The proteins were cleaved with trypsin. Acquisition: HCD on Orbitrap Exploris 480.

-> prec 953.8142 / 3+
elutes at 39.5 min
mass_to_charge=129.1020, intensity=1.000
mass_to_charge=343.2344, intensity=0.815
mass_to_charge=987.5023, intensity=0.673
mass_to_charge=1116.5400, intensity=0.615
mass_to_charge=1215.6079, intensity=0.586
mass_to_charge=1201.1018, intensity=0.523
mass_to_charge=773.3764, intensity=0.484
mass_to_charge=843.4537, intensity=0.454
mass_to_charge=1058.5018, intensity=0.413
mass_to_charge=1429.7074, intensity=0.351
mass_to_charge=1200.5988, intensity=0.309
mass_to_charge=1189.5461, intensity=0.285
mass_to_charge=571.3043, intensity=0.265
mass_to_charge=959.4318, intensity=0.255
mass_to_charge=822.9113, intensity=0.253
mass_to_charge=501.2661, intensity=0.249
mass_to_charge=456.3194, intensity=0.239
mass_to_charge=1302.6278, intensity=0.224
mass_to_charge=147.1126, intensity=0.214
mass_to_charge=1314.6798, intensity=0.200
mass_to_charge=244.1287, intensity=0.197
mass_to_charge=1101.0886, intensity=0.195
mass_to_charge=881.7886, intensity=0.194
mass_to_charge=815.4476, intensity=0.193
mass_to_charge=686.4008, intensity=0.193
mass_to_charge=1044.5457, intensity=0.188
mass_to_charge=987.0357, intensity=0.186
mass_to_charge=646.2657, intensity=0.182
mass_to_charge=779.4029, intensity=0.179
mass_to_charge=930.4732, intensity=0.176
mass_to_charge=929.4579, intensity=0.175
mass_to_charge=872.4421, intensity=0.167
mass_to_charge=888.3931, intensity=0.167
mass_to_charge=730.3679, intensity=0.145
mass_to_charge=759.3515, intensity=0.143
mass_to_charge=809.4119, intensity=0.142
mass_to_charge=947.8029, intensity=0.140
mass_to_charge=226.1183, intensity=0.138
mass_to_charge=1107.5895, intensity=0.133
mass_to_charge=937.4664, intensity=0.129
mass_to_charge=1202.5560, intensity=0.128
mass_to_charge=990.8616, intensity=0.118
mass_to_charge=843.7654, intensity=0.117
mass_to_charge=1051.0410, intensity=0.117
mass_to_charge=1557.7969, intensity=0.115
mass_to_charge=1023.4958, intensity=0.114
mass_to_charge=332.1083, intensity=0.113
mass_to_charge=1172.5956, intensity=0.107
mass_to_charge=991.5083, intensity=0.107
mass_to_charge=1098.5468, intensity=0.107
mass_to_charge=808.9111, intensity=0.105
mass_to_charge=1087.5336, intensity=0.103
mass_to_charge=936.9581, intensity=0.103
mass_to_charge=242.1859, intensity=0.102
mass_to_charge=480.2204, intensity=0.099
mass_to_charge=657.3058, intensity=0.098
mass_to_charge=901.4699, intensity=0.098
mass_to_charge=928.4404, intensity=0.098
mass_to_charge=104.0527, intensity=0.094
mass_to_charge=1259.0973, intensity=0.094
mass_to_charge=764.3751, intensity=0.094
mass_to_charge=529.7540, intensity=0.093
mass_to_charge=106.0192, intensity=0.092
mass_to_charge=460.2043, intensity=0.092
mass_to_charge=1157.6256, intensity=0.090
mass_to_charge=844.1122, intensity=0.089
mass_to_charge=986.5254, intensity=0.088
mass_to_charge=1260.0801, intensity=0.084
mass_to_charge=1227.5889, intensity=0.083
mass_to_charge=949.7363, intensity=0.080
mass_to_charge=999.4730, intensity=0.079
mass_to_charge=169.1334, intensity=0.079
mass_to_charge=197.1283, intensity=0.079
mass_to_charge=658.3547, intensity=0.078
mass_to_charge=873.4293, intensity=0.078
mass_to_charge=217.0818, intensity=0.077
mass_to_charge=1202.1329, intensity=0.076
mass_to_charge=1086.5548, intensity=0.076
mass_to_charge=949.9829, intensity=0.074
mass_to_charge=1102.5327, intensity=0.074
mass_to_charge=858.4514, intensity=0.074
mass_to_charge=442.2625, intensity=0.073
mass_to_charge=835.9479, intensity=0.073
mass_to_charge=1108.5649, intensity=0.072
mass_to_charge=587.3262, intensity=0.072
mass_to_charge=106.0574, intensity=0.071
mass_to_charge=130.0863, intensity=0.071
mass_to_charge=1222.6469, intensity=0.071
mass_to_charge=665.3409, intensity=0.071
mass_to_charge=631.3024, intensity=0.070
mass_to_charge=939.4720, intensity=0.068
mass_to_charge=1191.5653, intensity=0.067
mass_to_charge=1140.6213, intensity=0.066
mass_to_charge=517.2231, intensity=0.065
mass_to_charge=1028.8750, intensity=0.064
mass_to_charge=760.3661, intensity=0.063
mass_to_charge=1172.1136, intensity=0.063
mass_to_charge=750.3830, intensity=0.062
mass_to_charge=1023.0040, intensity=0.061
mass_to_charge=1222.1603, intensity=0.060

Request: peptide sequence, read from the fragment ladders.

Precursor at m/z 953.8142 and 3+, hence neutral mass 2858.421 Da.

y series, C-terminal residue first, counted from water plus a proton (19.018):
y1 147.1126: +128.0948 = K
y3 343.2344: +196.1218 = a gap that may be P + V (this step gives no order)
y4 456.3194: +113.0850 = L/I
y6 686.4008: +230.0814 = a gap that may be E + T (this step gives no order)
y7 815.4476: +129.0468 = E
y8 930.4732: +115.0256 = D
y9 987.5023: +57.0291 = G
y10 1116.5400: +129.0377 = E
y11 1215.6079: +99.0679 = V
y12 1314.6798: +99.0719 = V
y13 1429.7074: +115.0276 = D
y14 1557.7969: +128.0895 = K
From: last y ion; to: whole peptide (MH+); difference: 1301.63 = an unassigned stretch

b fragments, read from the N-terminus, starting with one proton (1.007):
b2 217.0818: +216.0745 = a gap that may be C + L/I, or D + T, or E + S (this step gives no order)
b3 332.1083: +115.0265 = D
b4 460.2043: +128.0960 = K
b5 517.2231: +57.0188 = G
b6 646.2657: +129.0426 = E
b7 759.3515: +113.0858 = L/I
b8 888.3931: +129.0416 = E
b9 959.4318: +71.0387 = A
b10 1058.5018: +99.0700 = V
b11 1189.5461: +131.0443 = M
b12 1302.6278: +113.0817 = L/I

These singly charged ions give only part of the sequence: <216.0745>DKGELEAVMLKDVVEGDE<230.0814>L<196.1218>K. L stands for leucine or isoleucine, which have the same mass.

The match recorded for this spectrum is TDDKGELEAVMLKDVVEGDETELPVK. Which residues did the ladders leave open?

216.0745 = TD (calculated 216.075)
230.0814 = TE (calculated 230.090)
196.1218 = PV (calculated 196.121)
The whole peptide comes to 2858.411 Da, against 2858.421 measured.

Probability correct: 99%
Annotated peaks:
129.1020  y1-18
343.2344  y3
987.5023  y9
1116.5400  y10
1215.6079  y11
1201.1018  y22(2+) iso1
773.3764  b14(2+)
1058.5018  b10
1429.7074  y13
1200.5988  y22(2+)
1189.5461  b11
959.4318  b9
822.9113  b15(2+)
456.3194  y4
1302.6278  b12
147.1126  y1
1314.6798  y12
244.1287  internal DK
881.7886  y24(3+)
815.4476  y7
686.4008  y6
987.0357  y18(2+) iso1
646.2657  b6
779.4029  y14(2+)
930.4732  y8
872.4421  b16(2+)
888.3931  b8
759.3515  b7
947.8029  prec-18(3+)
1107.5895  y20(2+)
937.4664  b17(2+) iso1
1202.5560  b22(2+)
1051.0410  y19(2+)
1557.7969  y14
332.1083  b3
936.9581  b17(2+)
242.1859  internal LK
480.2204  b9(2+)
901.4699  y16(2+)
104.0527  M immonium
1259.0973  b23(2+)
764.3751  b14-18(2+)
529.7540  b10(2+)
460.2043  b4
986.5254  y18(2+)
169.1334  internal PV-28
197.1283  internal PV
217.0818  b2
442.2625  internal KDVV
835.9479  y15(2+)
130.0863  y1-17
517.2231  b5
1172.1136  y21(2+)
1023.0040  b19(2+)